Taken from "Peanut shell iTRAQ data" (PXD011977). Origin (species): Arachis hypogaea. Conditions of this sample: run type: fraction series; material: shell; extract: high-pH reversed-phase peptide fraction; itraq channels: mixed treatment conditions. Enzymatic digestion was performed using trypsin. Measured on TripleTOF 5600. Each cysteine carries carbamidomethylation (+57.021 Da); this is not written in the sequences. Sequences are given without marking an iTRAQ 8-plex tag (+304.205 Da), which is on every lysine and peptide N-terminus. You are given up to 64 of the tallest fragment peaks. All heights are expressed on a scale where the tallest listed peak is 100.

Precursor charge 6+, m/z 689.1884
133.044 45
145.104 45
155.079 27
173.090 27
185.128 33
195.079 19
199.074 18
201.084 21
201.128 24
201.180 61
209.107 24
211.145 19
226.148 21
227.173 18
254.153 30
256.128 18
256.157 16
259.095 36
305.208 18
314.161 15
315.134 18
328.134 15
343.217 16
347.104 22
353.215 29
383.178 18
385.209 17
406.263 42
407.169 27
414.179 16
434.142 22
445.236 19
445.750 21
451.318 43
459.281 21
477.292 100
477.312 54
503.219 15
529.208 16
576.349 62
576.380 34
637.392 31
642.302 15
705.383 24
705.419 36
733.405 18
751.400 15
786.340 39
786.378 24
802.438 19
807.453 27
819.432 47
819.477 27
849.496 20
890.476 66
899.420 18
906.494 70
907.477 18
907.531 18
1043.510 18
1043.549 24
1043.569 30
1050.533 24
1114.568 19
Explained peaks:
y1 451.318
y2 637.392
y5 906.494
y6 1043.549
y7 1114.568
y12^2 807.453
y14^2 907.477
b1 406.263
b2 477.292
b4 705.419
b5 819.432
b6 890.476
b7 1050.533
y5-NH3^2 445.236
b2-H2O 459.281
b5-NH3 802.438
PGVV internal 353.215
LAAE internal 385.209
CPGV internal 414.179
imm C(cam) 133.044
Proposed peptide: TAVENACPGVVSCADILALAAEISSVLAHGPDWK
Assignment confidence: good
Other candidates: none close
Modifications: only the fixed ones
Elemental formula: C167[13C]14H293N47[15N]2O56S2
Calculated mass: 4129.1438 Da
Error: -13.8 ppm
Matched intensity: 39%
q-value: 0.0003
Neutral mass: 4129.087 Da